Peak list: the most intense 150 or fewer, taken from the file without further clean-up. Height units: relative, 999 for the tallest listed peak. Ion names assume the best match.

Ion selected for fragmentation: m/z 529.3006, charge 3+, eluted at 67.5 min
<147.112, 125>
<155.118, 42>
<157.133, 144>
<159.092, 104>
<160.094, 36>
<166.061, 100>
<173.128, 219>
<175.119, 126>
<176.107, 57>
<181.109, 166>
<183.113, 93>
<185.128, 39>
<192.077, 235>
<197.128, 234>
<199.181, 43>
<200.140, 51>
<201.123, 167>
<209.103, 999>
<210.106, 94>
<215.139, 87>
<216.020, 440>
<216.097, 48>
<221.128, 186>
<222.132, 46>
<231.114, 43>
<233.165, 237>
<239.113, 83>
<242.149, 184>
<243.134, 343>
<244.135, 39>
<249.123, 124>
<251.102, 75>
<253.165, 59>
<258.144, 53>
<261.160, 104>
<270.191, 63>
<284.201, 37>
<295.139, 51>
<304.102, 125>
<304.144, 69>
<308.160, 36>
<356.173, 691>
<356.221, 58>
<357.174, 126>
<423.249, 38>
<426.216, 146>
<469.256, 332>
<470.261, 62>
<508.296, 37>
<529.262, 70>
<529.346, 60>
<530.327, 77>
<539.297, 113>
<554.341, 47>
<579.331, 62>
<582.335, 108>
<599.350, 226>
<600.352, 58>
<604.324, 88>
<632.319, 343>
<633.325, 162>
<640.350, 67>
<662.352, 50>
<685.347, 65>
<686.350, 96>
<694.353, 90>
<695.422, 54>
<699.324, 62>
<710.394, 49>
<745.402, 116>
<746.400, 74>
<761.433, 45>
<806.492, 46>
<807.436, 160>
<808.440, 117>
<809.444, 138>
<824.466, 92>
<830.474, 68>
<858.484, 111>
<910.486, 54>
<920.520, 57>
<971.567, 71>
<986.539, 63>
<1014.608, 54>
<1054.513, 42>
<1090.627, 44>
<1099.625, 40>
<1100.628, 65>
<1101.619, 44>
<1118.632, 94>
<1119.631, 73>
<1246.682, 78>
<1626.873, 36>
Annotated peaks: 209.10 b2, 356.17 b3, 243.13 y2-NH3, 632.32 b5, 469.26 b4, 242.15 y2-H2O, 181.11 a2, 633.33 b5 isotope, 357.17 b3 isotope, 745.40 b6, 858.48 b7, 210.11 b2 isotope, 824.47 y7-NH3, 604.32 a5, 746.40 b6 isotope, 470.26 b4 isotope, 710.39 y6-H2O, 1099.63 y9-H2O, 244.14 y2-NH3 isotope
Candidate peptides:
  AHFLYILRPSQQL, confident
Mods: none
Formula: C75H116N20O18
Share of listed intensity explained: 38%
Cleavages seen: 6 of 12
Precursor neutral mass: 1584.880 Da

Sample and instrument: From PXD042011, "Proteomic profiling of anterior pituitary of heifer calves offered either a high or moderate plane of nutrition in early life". The material is from Bos taurus. Conditions of this sample: material: anterior pituitary; time: 21 weeks of age. Proteolysis was carried out with trypsin. Instrument: Q Exactive HF (fragmentation by HCD).